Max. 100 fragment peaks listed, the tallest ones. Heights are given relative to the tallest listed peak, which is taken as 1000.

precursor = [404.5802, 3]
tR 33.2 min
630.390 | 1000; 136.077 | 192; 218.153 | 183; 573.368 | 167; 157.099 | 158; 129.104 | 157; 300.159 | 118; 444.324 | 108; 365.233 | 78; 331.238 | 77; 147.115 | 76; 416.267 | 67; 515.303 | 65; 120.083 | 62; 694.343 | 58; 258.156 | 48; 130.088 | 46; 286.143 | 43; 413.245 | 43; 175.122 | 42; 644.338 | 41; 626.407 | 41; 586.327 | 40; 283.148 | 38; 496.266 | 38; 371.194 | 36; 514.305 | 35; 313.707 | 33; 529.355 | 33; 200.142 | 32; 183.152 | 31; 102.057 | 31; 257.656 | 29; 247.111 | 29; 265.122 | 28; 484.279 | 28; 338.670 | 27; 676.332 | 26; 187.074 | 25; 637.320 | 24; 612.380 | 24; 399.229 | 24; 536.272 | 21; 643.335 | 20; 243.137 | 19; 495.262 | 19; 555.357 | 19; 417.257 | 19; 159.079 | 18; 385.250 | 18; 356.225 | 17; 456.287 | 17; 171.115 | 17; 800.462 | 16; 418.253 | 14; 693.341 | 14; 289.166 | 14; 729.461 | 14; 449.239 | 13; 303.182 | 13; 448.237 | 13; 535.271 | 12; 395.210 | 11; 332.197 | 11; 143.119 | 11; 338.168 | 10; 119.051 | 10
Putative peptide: KAVSEAPILQR
How sure: 0.90
Elemental formula: C53H94N16O16 | Calculated monoisotopic mass: 1210.7034 Da | Error: +12.7 ppm | Matched intensity: 9% | Backbone bonds with an ion: 6 of 10 | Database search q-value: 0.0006 | Neutral mass: 1210.719 Da
Annotated peaks:
416.267,y3
175.122,y1
626.407,y5
586.327,b6
313.707,y5^2+
529.355,y4
200.142,b2
102.057,imm(E)
303.182,y2

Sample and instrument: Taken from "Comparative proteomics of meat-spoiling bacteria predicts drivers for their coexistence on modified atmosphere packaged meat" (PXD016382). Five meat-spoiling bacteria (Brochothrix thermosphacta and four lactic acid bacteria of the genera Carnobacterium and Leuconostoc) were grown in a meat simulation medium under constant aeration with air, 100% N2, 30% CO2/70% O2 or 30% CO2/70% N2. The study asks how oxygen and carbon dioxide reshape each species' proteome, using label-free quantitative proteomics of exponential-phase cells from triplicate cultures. The sample: material: bacterial cells; medium: meat simulation medium; time: exponential growth phase. Digested with trypsin. The fragmentation method was HCD, and the measurements were made on Q Exactive HF-X.